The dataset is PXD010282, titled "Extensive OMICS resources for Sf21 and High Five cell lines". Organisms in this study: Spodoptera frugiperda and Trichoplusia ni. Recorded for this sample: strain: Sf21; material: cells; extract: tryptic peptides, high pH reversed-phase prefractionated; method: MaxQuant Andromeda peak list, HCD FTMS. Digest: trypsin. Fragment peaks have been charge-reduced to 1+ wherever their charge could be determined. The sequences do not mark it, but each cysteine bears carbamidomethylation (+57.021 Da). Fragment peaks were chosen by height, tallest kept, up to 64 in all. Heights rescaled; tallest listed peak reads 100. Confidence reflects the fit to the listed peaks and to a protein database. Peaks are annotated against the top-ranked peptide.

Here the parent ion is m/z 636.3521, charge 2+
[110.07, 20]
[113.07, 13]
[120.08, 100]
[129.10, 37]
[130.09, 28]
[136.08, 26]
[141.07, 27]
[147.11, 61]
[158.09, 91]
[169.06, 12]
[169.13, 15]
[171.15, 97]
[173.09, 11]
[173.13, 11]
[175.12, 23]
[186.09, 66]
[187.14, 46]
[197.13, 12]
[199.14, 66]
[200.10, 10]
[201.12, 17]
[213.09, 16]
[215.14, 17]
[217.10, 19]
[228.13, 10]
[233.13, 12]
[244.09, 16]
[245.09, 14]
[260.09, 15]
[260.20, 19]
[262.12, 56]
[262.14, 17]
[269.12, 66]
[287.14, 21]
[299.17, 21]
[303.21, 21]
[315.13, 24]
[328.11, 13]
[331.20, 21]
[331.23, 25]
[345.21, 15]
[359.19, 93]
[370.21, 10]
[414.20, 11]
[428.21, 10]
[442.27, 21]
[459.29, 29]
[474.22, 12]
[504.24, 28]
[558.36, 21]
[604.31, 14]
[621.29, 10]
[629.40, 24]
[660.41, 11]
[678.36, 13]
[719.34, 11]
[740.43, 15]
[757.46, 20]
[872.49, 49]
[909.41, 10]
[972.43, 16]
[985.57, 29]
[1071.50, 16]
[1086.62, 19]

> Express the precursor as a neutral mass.
1270.690 Da. Working: subtract the proton mass 1.00728 from the m/z, then multiply by 2.

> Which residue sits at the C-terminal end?
Lysine, i.e. K.

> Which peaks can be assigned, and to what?
y1-H2O 129.10
y1-NH3 130.09
y1 147.11
a2 158.09
b2-NH3 169.06
b2 186.09
y2 260.20
b3-H2O 269.12
b3 287.14
internal-QAV 299.17
internal-DQA 315.13
y3 331.23
internal-AVQA 370.21
internal-DQAV 414.20
internal-LDQA 428.21
y4-NH3 442.27
y4 459.29
y5 558.36
y6 629.40
y7-NH3 740.43
y7 757.46
y8 872.49
y9 985.57
y10 1086.62

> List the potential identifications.
NATLDQAVQALK
Confidence in the match: near certain

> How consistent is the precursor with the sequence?
Computed m/z 636.3513, giving +1.2 ppm error.

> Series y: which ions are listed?
y1, y2, y3, y4, y5, y6, y7, y8, y9 and y10.

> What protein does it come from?
Patj homolog (LOC118275699, A0A2H1V279, Spodoptera frugiperda), residues 625 to 636; it is shared, with other genes numbering 1.